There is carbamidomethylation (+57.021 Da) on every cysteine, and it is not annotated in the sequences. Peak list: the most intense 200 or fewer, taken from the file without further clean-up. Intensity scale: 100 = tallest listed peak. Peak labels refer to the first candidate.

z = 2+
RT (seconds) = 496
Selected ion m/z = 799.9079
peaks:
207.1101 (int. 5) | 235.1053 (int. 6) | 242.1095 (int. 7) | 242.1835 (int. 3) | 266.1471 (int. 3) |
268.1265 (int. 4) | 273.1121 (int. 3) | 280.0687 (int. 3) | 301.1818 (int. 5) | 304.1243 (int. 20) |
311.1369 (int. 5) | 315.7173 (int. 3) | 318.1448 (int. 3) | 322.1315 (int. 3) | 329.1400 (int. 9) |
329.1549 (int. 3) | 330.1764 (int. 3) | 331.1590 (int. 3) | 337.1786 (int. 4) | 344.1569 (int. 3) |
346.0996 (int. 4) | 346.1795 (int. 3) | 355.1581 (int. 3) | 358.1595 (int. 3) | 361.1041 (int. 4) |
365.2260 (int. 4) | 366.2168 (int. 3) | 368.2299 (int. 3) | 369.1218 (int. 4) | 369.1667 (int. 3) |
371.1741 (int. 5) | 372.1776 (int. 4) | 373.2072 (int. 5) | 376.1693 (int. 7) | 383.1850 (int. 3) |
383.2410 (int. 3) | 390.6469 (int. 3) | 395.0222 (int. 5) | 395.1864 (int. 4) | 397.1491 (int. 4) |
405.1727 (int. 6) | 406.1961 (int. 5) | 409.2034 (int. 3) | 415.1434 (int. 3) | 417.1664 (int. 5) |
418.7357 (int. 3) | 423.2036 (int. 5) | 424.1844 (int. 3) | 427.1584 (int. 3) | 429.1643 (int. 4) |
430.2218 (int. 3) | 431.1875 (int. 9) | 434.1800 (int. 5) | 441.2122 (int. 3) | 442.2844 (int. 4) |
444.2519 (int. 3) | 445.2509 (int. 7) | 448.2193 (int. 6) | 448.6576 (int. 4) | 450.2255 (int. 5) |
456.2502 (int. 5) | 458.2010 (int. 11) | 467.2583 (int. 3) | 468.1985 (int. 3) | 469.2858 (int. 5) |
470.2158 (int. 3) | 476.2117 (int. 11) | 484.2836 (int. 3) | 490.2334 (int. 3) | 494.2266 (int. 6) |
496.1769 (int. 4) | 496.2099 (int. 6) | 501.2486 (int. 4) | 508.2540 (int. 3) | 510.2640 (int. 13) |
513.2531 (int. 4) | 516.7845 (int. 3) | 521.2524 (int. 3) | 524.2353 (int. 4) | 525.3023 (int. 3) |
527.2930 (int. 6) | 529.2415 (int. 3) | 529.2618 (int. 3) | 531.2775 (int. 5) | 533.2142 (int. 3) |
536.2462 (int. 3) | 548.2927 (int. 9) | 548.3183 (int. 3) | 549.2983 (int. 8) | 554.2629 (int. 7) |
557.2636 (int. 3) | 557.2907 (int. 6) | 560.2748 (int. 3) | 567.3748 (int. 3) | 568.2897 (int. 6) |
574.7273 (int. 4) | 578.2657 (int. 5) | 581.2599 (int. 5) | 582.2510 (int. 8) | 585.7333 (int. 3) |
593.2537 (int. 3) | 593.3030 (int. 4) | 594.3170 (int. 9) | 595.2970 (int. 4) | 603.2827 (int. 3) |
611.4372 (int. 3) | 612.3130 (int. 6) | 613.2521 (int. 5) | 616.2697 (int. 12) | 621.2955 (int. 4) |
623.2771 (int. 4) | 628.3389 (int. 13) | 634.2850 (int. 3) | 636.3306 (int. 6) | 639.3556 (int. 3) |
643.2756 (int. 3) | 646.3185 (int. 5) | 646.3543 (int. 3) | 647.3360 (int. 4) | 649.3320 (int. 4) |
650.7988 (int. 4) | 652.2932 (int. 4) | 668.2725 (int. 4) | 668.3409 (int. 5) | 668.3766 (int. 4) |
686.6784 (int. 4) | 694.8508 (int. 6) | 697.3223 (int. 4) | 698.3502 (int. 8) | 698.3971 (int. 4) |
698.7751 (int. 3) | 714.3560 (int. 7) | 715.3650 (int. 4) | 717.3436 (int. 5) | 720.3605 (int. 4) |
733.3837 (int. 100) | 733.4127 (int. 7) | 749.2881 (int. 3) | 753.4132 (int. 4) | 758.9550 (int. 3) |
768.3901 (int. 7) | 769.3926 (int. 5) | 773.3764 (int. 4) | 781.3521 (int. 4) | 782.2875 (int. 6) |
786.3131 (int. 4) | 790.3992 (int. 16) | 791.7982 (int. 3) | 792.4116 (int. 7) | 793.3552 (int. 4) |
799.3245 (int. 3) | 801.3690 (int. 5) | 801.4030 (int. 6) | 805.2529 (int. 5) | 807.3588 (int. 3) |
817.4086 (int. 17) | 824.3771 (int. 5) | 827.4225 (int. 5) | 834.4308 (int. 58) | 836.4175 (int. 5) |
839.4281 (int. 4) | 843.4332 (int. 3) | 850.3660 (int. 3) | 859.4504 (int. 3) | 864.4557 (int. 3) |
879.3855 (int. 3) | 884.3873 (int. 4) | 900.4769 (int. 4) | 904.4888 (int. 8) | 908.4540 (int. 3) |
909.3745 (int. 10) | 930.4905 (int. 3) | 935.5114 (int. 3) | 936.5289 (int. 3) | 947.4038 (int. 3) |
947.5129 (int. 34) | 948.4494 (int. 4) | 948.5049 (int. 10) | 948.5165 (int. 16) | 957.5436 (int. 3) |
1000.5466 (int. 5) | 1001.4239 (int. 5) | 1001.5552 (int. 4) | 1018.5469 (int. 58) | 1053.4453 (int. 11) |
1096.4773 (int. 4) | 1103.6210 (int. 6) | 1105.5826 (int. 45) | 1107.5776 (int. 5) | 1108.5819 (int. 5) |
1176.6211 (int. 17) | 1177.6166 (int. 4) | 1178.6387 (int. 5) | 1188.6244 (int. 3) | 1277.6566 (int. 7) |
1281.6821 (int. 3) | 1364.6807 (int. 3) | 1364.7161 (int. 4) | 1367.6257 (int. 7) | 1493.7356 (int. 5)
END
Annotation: 450.2255 = y4+, 636.3306 = y6+ +SV, 733.3837 = y7+ +P, 834.4308 = y8+ +T, 947.5129 = y9+ +I, 1018.5469 = y10+ +A, 1105.5826 = y11+ +S, 1176.6211 = y12+ +A, 1277.6566 = y13+ +T, 1364.7161 = y14+ +S, 235.1053 = b2+ +SF, 494.2266 = b5+ +STA, 581.2599 = b6+ +S, 652.2932 = b7+ +A, 1493.7356 = b15+, 531.2775 = y5-H2O+, 817.4086 = y8-NH3+, 409.2034 = y8-NH3++, 930.4905 = y9-NH3+, 1000.5466 = y10-H2O+, 304.1243 = b3-H2O+, 405.1727 = b4-H2O+, 476.2117 = b5-H2O+, 634.2850 = b7-H2O+, 207.1101 = a2+, 331.1590 = int. TASA, 373.2072 = int. SAIT, 527.2930 = int. PSVSR, 628.3389 = int. PSVSRT, 948.5165 = y9+ 13C, 1001.5552 = y10-H2O+ 13C, 1177.6166 = y12+ 13C
Call: SFSTASAITPSVSRTS
Posterior probability: 99%
Also possible: -
Mods: none
Formula: C67H111N19O26
Theoretical neutral mass: 1597.7948 Da
Precursor mass error: +4.1 ppm
Explained intensity: 39%
Bonds covered: 11 of 15
Neutral mass: 1597.801 Da
Stretches of unproven order: S1-F2, S11-V12, S13-T15

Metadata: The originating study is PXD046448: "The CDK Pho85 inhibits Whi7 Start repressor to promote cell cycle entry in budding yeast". Sampled organism(s): Saccharomyces cerevisiae. Experimental condition: genotype: wild type; method: TiO2 phospho enrichment, timsTOF Flex ddaPASEF. Protease: trypsin.